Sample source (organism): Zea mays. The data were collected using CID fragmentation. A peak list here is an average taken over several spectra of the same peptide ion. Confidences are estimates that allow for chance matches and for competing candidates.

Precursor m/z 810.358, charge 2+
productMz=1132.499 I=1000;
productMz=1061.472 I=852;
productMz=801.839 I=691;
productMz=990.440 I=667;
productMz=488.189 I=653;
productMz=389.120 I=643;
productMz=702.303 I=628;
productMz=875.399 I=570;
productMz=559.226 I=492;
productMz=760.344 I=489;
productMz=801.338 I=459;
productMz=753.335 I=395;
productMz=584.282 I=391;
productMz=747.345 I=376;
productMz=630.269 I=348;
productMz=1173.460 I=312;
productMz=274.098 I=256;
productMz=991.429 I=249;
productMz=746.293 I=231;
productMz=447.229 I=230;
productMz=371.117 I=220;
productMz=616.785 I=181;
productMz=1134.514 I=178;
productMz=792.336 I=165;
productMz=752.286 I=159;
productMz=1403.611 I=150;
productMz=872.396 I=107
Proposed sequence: DTGDVAADQYHHYK, probability 99%
Formula: C70H98N20O25 | Theoretical neutral mass: 1618.7012 Da | Matched intensity: 83% | Bond coverage: 10 of 13
Fragment ions: 274.10 is b(3) | 371.12 is b(4)-H2O | 389.12 is b(4) | 447.23 is y(3) | 488.19 is b(5) | 559.23 is b(6) | 584.28 is y(4) | 630.27 is b(7) | 702.30 is y(12)^2 | 747.35 is y(5) | 801.34 is parent-H2O^2 | 801.84 is parent-NH3^2 | 875.40 is y(6) | 990.44 is y(7) | 991.43 is y(7) isotope | 1061.47 is y(8) | 1132.50 is y(9) | 1173.46 is b(11) | 1403.61 is y(12)